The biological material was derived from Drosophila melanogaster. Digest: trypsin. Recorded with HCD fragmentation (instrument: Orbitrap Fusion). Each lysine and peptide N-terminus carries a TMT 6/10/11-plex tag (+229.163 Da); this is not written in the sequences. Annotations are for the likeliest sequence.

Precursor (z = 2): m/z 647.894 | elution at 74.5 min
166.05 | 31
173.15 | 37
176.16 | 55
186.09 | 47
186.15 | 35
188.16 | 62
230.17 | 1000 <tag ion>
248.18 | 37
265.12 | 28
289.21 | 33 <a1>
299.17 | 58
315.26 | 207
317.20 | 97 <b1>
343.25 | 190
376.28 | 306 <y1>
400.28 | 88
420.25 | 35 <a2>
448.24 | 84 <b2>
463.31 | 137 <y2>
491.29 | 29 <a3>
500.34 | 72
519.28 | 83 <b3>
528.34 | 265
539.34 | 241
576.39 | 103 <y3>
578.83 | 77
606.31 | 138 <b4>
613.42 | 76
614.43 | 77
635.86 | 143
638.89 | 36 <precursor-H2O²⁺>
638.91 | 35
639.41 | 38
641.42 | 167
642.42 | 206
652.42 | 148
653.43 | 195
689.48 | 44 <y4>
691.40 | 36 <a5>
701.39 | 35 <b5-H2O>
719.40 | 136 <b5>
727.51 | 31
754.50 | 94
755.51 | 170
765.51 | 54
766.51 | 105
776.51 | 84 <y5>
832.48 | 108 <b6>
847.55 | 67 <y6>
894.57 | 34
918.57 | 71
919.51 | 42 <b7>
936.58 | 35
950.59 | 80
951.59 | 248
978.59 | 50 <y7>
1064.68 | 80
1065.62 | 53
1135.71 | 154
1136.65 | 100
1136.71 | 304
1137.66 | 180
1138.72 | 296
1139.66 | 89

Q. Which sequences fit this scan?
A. SMASLLSK - secure, 99%
Apparently also in the isolation window: IGQIIYK, charge 2, m/z 646.92; its peaks: 400.28 (b2), 528.34 (b3), 539.34 (y2), 641.42 (b4), 652.42 (y3), 754.50 (b5), 765.51 (y4), 950.59 (y6)